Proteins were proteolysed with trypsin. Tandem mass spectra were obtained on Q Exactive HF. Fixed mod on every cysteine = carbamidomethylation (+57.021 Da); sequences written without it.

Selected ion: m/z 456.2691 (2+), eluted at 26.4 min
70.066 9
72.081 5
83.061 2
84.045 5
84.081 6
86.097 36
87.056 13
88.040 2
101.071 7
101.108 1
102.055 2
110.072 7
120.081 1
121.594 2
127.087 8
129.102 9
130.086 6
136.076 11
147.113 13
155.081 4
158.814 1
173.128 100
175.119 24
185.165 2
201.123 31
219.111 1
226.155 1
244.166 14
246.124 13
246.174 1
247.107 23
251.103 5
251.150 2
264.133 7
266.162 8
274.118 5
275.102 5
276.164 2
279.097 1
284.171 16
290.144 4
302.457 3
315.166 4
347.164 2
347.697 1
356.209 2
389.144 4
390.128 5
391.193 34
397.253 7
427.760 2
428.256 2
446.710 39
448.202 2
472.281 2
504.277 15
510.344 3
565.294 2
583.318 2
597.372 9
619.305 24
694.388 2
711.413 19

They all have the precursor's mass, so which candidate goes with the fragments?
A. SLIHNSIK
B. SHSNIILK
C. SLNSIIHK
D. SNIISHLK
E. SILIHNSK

The peptide is SLNSIIHK (C).

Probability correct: 0.99
Peak annotations: 173.128 -> a2, 86.097 -> L/I immonium, 201.123 -> b2, 711.413 -> y6, 284.171 -> y2, 147.113 -> y1, 87.056 -> N immonium, 129.102 -> y1-H2O, 597.372 -> y5, 266.162 -> y2-H2O, 110.072 -> H immonium, 397.253 -> y3, 130.086 -> y1-NH3, 84.081 -> K-NH3 immonium, 315.166 -> b3, 510.344 -> y4, 356.209 -> y6(2+), 694.388 -> y6-NH3, 251.150 -> int(IH), 101.108 -> K immonium, 347.697 -> y6-NH3(2+)